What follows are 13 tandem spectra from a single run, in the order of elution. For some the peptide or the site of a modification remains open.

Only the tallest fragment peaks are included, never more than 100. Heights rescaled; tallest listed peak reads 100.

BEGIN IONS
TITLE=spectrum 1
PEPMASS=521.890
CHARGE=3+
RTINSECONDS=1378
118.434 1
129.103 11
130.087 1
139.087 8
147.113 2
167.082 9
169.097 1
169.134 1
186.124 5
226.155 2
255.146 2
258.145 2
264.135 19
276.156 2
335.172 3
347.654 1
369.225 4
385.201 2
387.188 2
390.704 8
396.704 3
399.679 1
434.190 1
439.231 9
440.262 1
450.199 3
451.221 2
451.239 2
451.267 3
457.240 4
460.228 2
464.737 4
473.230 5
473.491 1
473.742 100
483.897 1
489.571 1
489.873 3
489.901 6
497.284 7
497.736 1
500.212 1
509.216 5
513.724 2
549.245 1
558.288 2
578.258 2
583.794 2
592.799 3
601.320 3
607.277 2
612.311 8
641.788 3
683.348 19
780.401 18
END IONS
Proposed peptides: none found

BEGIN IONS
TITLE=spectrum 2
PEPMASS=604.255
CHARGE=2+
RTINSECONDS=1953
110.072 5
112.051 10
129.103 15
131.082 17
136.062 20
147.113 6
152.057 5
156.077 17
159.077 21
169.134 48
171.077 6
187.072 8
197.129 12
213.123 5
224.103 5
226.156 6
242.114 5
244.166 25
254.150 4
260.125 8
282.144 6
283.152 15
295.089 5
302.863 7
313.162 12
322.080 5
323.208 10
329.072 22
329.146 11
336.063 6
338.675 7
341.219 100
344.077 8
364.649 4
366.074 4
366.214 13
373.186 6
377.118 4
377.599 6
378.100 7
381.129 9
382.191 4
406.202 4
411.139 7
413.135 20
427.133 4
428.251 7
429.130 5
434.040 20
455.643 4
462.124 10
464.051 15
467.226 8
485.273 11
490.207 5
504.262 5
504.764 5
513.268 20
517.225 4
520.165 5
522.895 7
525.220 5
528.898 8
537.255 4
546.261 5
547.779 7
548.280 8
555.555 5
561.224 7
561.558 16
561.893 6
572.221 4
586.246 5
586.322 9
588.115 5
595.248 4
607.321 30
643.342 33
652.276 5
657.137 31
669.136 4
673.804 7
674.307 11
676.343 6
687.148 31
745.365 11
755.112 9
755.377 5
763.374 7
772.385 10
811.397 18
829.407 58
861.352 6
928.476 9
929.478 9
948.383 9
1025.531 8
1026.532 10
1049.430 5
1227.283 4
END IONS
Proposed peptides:
1) SATSSS(+79.97)PGSPLH | 50%
2) SATSSS(+79.97)PGSPIH | 50%
The sequence fits with Ile and with Leu.
Explained peaks under the best match: 110.072 imm(H) | 131.082 a2 | 156.077 y1 | 159.077 b2 | 242.114 b3-18 | 260.125 b3 | 329.146 b4-18 | 338.675 y7-98(2+) | 366.214 y3 | 382.191 y8-98(2+) | 525.220 y10(2+) | 595.248 p-18(2+) | 607.321 y6 | 676.343 y7-98 | 763.374 y8-98 | 861.352 y8 | 948.383 y9 | 1049.430 y10

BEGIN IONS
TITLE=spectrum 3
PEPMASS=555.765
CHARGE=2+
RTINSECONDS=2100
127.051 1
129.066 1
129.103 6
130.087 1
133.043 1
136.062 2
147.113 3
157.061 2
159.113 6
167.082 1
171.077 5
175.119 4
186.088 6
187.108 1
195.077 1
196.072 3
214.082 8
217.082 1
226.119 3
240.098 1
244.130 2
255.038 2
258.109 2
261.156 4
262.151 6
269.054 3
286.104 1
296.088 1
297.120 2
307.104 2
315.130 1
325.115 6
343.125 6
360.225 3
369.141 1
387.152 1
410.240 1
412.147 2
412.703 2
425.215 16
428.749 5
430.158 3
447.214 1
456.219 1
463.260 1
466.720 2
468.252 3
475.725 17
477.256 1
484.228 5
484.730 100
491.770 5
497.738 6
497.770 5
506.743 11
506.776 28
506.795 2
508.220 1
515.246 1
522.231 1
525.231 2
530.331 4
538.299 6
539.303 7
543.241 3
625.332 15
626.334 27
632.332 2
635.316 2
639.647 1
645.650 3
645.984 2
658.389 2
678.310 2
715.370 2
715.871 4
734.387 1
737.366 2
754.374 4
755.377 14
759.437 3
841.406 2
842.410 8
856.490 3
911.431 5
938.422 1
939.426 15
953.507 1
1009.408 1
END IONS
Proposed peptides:
1) SS(+79.97)PTQGIVNK | 85%
2) S(+79.97)SPTQGIVNK | 5%
The doubt is over which residue is modified.
Mods: phosphorylation on S2; Theoretical neutral mass: 1109.5118 Da; Cleavage: one end was not made by the enzyme
Explained peaks under the best match: 129.103 y1-18 | 130.087 y1-17 | 147.113 y1 | 157.061 b2-98 | 244.130 y2-17 | 255.038 b2 | 261.156 y2 | 360.225 y3 | 428.749 y8(2+) | 463.260 y9-98(2+) | 506.776 p-98(2+) | 530.331 y5 | 658.389 y6 | 759.437 y7 | 856.490 y8

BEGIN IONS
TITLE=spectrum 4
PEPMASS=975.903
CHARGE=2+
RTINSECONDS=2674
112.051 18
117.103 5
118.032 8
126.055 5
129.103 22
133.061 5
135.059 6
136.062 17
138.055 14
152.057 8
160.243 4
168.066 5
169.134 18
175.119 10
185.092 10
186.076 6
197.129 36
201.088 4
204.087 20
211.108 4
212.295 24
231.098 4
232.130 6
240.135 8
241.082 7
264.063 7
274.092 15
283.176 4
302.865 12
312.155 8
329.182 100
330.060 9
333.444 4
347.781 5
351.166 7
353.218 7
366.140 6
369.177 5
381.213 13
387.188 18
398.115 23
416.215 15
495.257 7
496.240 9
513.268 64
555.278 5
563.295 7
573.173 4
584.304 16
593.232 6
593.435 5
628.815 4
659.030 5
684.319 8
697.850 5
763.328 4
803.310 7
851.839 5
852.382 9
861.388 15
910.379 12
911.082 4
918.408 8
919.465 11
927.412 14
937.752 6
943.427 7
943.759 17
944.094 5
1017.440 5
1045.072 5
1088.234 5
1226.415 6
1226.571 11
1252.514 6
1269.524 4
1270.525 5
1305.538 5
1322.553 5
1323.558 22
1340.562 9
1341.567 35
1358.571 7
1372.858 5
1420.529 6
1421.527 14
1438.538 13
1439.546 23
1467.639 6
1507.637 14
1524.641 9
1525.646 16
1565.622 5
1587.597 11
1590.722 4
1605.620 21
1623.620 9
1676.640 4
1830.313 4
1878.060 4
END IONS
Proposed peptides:
1) EKEPAEGNES(+79.97)SEAPSPVN | 75%
2) EKEPAEGNESS(+79.97)EAPSPVN | 25%
The doubt is over which residue is modified.
Explained peaks under the best match: 133.061 y1 | 232.130 y2 | 240.135 b2-18 | 312.155 y3-17 | 329.182 y3 | 369.177 b3-18 | 381.213 internal PSPV | 387.188 b3 | 416.215 y4 | 495.257 y5-18 | 496.240 y5-17 | 513.268 y5 | 555.278 b5 | 584.304 y6 | 684.319 b6 | 803.310 b15-17(2+) | 1269.524 b12-98 | 1270.525 b12-98 M+1 | 1340.562 b13-98 | 1420.529 b13-18 | 1438.538 b13 | 1524.641 b15-98 | 1525.646 b15-98 M+1 | 1676.640 y16-17

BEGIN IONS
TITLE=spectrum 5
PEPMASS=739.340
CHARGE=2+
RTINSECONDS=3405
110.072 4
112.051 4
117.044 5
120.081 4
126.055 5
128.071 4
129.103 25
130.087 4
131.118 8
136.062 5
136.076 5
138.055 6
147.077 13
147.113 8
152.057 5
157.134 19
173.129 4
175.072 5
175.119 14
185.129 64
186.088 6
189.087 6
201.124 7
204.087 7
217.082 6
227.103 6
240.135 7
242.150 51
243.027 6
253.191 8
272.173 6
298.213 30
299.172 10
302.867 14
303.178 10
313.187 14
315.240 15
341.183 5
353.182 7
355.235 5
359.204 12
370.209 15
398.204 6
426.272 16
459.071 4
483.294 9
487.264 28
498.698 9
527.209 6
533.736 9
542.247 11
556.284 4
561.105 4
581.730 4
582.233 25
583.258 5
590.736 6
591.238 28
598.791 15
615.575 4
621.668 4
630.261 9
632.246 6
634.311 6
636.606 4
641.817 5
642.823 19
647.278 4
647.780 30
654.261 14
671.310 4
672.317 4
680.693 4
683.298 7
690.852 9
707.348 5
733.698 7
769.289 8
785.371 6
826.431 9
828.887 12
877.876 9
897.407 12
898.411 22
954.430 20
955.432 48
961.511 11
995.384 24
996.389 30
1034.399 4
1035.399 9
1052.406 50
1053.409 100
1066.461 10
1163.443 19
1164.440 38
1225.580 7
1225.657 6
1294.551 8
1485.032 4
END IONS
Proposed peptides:
1) LAIQGPEDS(+79.97)PSRQ | 99%
Mods: phosphorylation on S9; Theoretical neutral mass: 1476.6610 Da; Cleavage: one end was not made by the enzyme
Explained peaks: 147.077 y1 | 157.134 a2 | 185.129 b2 | 298.213 b3 | 299.172 internal IQG | 303.178 y2 | 313.187 internal AIQ | 370.209 internal AIQG | 426.272 b4 | 483.294 b5 | 487.264 y4 | 556.284 y5-98 | 581.730 y10-18(2+) | 590.736 y10(2+) | 647.278 y11(2+) | 654.261 y5 | 671.310 y6-98 | 769.289 y6 | 897.407 y8-98 | 954.430 y9-98 | 995.384 y8 | 1034.399 y9-18 | 1052.406 y9 | 1163.443 y10-17

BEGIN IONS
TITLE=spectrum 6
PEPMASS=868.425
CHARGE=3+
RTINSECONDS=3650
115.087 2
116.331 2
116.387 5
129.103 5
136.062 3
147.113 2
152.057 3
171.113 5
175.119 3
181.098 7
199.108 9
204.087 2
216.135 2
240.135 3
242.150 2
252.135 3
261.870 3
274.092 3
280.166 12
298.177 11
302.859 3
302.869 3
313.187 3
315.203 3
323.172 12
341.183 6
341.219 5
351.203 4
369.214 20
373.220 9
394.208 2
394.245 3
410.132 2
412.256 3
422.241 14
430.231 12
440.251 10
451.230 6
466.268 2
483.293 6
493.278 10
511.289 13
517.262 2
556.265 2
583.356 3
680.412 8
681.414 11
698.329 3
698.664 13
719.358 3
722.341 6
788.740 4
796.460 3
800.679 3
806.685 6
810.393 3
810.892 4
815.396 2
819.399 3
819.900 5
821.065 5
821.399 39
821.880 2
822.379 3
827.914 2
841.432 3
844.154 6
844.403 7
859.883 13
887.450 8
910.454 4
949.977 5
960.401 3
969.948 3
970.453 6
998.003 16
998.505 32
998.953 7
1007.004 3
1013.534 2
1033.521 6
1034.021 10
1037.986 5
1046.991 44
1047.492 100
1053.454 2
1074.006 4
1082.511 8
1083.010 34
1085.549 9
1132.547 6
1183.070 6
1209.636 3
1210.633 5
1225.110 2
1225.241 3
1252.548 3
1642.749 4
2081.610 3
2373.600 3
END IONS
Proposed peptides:
1) AAPTVAPGPAQPGHVS(+79.97)PTPATTSPGEK | 98%
Mods: phosphorylation on S16; Theoretical neutral mass: 2602.2428 Da; Cleavage: one end was not made by the enzyme
Explained peaks: 115.087 a2 | 129.103 y1-18 | 147.113 y1 | 240.135 b3 | 252.135 internal PGP | 280.166 internal PTV-18 | 298.177 internal PTV | 313.187 a4 | 323.172 b4-18 | 341.183 b4 | 369.214 internal APTV | 394.208 internal PAQP | 412.256 a5 | 422.241 b5-18 | 430.231 y4 | 440.251 b5 | 451.230 internal PGPAQ | 466.268 internal PTVAP | 483.293 a6 | 493.278 b6-18 | 511.289 b6 | 517.262 y5 | 719.358 y7 | 821.065 y25(3+) | 821.880 y16(2+) | 822.379 y16(2+) M+1 | 887.450 y9 | 969.948 y19(2+) | 970.453 y19(2+) M+1 | 998.003 y21-98(2+) | 998.505 y21-98(2+) M+1 | 1033.521 y22-98(2+) | 1034.021 y22-98(2+) M+1 | 1037.986 y21-18(2+) | 1046.991 y21(2+) | 1047.492 y21(2+) M+1 | 1082.511 y22(2+) | 1085.549 y11 | 1252.548 y12 | 1642.749 y16

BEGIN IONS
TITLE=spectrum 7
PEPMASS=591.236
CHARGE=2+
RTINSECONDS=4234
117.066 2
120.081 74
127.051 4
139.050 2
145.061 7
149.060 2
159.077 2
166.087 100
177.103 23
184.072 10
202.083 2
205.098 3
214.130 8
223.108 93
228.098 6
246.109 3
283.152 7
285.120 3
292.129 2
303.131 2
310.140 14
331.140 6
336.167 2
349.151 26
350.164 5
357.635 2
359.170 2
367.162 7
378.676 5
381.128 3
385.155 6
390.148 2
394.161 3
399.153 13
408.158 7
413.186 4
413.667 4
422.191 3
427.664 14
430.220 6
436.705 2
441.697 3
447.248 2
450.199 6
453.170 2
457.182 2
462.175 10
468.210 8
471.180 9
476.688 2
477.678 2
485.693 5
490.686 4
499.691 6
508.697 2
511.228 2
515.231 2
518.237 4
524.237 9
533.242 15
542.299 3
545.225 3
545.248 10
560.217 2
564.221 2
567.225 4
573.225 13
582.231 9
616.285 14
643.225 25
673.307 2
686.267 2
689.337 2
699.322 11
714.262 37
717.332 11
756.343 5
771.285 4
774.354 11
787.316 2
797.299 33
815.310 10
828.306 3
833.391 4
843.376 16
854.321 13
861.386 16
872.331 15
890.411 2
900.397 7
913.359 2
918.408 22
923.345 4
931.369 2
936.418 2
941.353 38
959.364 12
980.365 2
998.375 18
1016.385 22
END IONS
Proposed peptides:
1) RGS(+79.97)FDATGSGF | 99%
Mods: phosphorylation on S3; Theoretical neutral mass: 1180.4550 Da; Cleavage: one end was not made by the enzyme
Explained peaks: 117.066 internal GS-28 | 120.081 imm(F) | 127.051 internal GS-18 | 145.061 internal GS | 159.077 internal TG | 166.087 y1 | 184.072 internal GSG-18 | 202.083 internal GSG | 205.098 y2-18 | 214.130 b2 | 223.108 y2 | 228.098 internal TGS-18 | 246.109 internal TGS | 283.152 b3-98 | 292.129 y3-18 | 303.131 internal TGSG | 310.140 y3 | 349.151 y4-18 | 357.635 b6(2+) | 359.170 b7-98(2+) | 367.162 y4 | 381.128 b3 | 399.153 b7-18(2+) | 408.158 b7(2+) | 427.664 b8-18(2+) | 430.220 b4-98 | 450.199 y5-18 | 468.210 y5 | 471.180 b9-18(2+) | 499.691 b10-18(2+) | 508.697 b10(2+) | 545.248 b5-98 | 582.231 p-18(2+) | 616.285 b6-98 | 643.225 b5 | 686.267 a6 | 714.262 b6 | 717.332 b7-98 | 774.354 b8-98 | 787.316 a7 | 797.299 b7-18 | 815.310 b7 | 854.321 b8-18 | 861.386 b9-98 | 872.331 b8 | 918.408 b10-98 | 931.369 a9 | 941.353 b9-18 | 959.364 b9 | 998.375 b10-18 | 1016.385 b10

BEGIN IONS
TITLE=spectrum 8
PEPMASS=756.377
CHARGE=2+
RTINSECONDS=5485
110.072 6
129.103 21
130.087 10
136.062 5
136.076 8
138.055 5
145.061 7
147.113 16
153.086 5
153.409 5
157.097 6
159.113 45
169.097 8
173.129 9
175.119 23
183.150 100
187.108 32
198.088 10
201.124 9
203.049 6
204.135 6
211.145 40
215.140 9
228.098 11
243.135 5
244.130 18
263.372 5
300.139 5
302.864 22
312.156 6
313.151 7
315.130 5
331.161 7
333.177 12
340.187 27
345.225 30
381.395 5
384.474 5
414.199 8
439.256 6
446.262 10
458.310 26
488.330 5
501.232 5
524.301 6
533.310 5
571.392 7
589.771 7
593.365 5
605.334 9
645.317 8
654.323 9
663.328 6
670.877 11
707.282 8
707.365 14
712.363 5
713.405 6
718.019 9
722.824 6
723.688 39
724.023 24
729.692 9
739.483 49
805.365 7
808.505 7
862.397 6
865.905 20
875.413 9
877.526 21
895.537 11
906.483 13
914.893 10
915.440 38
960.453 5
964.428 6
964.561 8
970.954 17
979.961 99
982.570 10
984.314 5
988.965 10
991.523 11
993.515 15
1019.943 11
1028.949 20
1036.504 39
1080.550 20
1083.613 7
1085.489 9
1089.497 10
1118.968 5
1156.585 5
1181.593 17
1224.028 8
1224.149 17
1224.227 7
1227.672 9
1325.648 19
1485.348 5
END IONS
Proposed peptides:
1) SVGSTSSS(+79.97)PALLGIR | 99%
Mods: phosphorylation on S8; Theoretical neutral mass: 1510.7392 Da; Cleavage: one end was not made by the enzyme
Explained peaks: 159.113 a2 | 169.097 b2-18 | 175.119 y1 | 187.108 b2 | 244.130 b3 | 313.151 b4-18 | 331.161 b4 | 345.225 y3 | 414.199 b5-18 | 458.310 y4 | 501.232 b6-18 | 571.392 y5 | 654.323 y13-18(2+) | 663.328 y13(2+) | 739.483 y7 | 808.505 y8-98 | 895.537 y9-98 | 906.483 y8 | 982.570 y10-98 | 993.515 y9 | 1080.550 y10 | 1083.613 y11-98 | 1181.593 y11 | 1227.672 y13-98 | 1325.648 y13

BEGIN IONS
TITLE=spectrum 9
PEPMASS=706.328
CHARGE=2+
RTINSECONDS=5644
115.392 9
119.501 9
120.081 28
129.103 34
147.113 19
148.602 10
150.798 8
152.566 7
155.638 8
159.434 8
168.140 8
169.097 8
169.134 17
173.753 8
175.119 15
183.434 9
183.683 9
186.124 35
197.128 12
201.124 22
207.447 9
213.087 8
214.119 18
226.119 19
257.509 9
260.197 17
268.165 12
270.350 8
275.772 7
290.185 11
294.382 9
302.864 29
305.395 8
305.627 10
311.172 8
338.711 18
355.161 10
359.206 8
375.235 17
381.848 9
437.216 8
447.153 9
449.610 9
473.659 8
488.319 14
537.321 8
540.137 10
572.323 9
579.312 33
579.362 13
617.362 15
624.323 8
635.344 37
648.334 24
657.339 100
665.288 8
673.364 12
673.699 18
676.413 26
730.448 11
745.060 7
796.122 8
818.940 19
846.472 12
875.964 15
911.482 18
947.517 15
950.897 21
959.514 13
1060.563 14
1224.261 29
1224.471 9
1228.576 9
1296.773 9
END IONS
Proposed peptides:
1) SS(+79.97)PTDNLELSLR | 75%
2) S(+79.97)SPTDNLELSLR | 20%
The doubt is over which residue is modified.
Explained peaks under the best match: 175.119 y1 | 355.161 b4-98 | 375.235 y3 | 488.319 y4 | 579.312 y10(2+) | 617.362 y5 | 657.339 p-98(2+) | 730.448 y6 | 959.514 y8 | 1060.563 y9

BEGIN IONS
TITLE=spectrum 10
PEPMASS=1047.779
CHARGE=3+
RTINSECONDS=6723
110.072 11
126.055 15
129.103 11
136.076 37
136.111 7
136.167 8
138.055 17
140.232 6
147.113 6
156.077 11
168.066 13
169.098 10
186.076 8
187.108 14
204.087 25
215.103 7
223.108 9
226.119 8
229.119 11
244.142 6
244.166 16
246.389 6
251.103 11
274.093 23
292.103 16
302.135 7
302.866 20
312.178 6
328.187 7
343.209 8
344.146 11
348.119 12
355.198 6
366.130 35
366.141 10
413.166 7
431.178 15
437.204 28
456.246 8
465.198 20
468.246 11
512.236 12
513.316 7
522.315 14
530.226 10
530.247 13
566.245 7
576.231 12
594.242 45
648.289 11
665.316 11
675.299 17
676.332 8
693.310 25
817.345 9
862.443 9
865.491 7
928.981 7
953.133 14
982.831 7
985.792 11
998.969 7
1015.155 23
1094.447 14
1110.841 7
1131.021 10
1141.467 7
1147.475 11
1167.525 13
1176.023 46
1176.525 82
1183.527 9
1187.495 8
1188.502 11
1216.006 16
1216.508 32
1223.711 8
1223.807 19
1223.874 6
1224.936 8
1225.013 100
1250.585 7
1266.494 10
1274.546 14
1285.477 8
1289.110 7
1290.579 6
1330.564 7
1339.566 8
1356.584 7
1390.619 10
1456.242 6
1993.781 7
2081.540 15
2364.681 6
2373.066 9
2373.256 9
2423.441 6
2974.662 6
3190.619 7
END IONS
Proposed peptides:
1) YSDVEVPASVTGYSFASDGDSGTC(+57.02)S(+79.97)PLRH | 75%
2) YSDVEVPASVTGYSFASDGDSGT(+79.97)C(+57.02)SPLRH | 5%
3) YSDVEVPASVTGYSFASDGDS(+79.97)GTC(+57.02)SPLRH | 5%
The doubt is over which residue is modified.
Explained peaks under the best match: 110.072 imm(H) | 136.076 imm(Y) | 156.077 y1 | 223.108 a2 | 251.103 b2 | 302.135 internal SDV | 312.178 y2 | 328.187 internal VEV | 344.146 internal DVE | 348.119 b3-18 | 355.198 internal VPAS | 366.130 b3 | 431.178 internal SDVE | 437.204 a4 | 456.246 internal PASVT | 465.198 b4 | 522.315 y4 | 566.245 a5 | 576.231 b5-18 | 594.242 b5 | 665.316 a6 | 675.299 b6-18 | 693.310 b6 | 1094.447 y9 | 1176.023 y23-98(2+) | 1176.525 y23-98(2+) M+1 | 1216.006 y23-18(2+) | 1216.508 y23-17(2+) | 1225.013 y23(2+) | 1266.494 y11 | 1274.546 y24(2+) | 1330.564 y25-17(2+) | 1993.781 y18

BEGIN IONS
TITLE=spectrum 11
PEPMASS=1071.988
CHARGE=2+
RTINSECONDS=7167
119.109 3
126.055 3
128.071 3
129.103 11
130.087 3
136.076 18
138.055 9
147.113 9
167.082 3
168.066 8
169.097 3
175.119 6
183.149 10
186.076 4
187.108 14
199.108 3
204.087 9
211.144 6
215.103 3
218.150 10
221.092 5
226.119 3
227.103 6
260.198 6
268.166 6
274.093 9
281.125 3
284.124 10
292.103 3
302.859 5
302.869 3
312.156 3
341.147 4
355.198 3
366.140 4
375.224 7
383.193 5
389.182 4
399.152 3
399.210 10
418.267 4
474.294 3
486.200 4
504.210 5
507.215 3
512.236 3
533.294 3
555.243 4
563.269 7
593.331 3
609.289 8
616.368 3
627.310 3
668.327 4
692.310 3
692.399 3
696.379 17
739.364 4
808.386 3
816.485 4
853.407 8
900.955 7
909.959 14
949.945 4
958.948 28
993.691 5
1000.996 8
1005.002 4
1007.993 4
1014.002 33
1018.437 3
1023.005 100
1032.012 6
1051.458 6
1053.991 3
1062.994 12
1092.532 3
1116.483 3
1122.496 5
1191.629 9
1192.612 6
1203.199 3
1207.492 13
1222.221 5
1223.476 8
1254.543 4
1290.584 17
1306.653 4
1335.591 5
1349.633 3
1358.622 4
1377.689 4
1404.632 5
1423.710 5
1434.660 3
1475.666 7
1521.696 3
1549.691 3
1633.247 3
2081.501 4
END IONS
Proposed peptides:
1) PEPSGSIANPAASTS(+79.97)PSLSHR | 75%
2) PEPSGSIANPAAS(+79.97)TSPSLSHR | 5%
3) PEPSGSIANPAAST(+79.97)SPSLSHR | 5%
The doubt is over which residue is modified.
Explained peaks under the best match: 175.119 y1 | 199.108 a2 | 227.103 b2 | 399.210 y3 | 555.243 b6 | 668.327 b7 | 696.379 y6 | 739.364 b8 | 853.407 b9 | 909.959 y19-98(2+) | 949.945 y19-18(2+) | 958.948 y19(2+) | 1023.005 p-98(2+) | 1051.458 y9 | 1062.994 p-18(2+) | 1092.532 b12 | 1122.496 y10 | 1192.612 y12-98 | 1290.584 y12 | 1306.653 y13-98 | 1349.633 b15-98 | 1377.689 y14-98 | 1404.632 y13 | 1475.666 y14

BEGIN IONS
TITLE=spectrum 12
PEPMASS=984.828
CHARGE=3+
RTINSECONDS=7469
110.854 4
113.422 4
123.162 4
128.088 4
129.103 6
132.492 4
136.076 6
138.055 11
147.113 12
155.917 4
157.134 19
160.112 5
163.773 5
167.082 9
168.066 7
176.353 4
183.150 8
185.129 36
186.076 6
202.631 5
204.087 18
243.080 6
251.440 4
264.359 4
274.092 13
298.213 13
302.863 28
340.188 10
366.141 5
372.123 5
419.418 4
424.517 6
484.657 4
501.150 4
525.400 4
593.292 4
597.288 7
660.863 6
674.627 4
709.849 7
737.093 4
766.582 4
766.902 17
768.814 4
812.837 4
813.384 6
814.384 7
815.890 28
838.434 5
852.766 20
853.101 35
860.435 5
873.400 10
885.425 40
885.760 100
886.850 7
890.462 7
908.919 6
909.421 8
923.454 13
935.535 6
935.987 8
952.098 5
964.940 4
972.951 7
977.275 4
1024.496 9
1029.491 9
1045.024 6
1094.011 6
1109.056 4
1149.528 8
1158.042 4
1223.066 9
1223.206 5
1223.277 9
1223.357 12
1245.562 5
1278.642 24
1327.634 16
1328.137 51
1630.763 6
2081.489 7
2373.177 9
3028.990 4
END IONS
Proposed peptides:
1) ALLPLEQELQADPDSGRPLQGS(+79.97)LGPGGR via the M+1 peak | 75%
2) ALLPLEQELQADPDS(+79.97)GRPLQGSLGPGGR via the M+1 peak | 15%
The doubt is over which residue is modified.
Explained peaks under the best match: 157.134 a2 | 185.129 b2 | 298.213 b3 | 340.188 internal PLE | 597.288 internal PLEQE | 660.863 y14-98(2+) | 709.849 y14(2+) | 766.902 y16-98(2+) | 815.890 y16(2+) | 873.400 y17(2+) | 885.425 y25(3+) | 885.760 y25(3+) M+1 | 908.919 y18(2+) | 909.421 y18(2+) M+1 | 972.951 y19(2+) | 1029.491 y20(2+) | 1045.024 y21-98(2+) | 1094.011 y21(2+) | 1109.056 y22-98(2+) | 1149.528 y22-17(2+) | 1158.042 y22(2+) | 1278.642 y25-98(2+) | 1327.634 y25(2+) | 1328.137 y25(2+) M+1 | 1630.763 y16

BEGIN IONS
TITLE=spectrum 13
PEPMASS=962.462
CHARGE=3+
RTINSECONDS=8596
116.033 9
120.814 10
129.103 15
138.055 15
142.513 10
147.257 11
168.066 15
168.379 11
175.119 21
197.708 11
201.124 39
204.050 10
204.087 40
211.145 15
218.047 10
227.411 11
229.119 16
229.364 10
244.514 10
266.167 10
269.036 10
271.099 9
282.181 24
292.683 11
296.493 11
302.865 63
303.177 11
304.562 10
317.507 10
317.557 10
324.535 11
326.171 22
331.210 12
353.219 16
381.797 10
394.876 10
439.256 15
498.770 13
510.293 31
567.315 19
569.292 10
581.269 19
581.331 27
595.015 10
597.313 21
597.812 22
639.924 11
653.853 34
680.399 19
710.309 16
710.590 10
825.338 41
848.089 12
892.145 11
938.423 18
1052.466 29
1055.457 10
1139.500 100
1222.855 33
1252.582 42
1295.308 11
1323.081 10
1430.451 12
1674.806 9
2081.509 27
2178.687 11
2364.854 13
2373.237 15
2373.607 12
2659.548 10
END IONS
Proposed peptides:
1) DLPLAAVDLSTAGS(+79.97)QLLSNLDEDYQR via the M+1 peak | 40%
2) DLPLAAVDLS(+79.97)TAGSQLLSNLDEDYQR via the M+1 peak | 40%
3) DLPLAAVDLST(+79.97)AGSQLLSNLDEDYQR via the M+1 peak | 20%
The doubt is over which residue is modified.
Explained peaks under the best match: 175.119 y1 | 201.124 a2 | 229.119 b2 | 282.181 internal PLA | 303.177 y2 | 326.171 b3 | 353.219 internal PLAA | 439.256 b4 | 510.293 b5 | 567.315 internal PLAAVD | 581.269 y4 | 581.331 b6 | 680.399 b7 | 710.309 y5 | 825.338 y6 | 938.423 y7 | 1052.466 y8 | 1139.500 y9 | 1252.582 y10

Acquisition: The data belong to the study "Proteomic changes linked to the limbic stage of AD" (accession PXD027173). Sample source (organism): Homo sapiens. Recorded for this sample: material: brain tissue, entorhinal cortex; clinical group: Alzheimer's disease (Braak stage III-IV); extract: Fe(III)-IMAC phosphopeptide enrichment. Proteolysis was carried out with trypsin. Mass spectrometer: Q Exactive HF. Fragmentation method: HCD.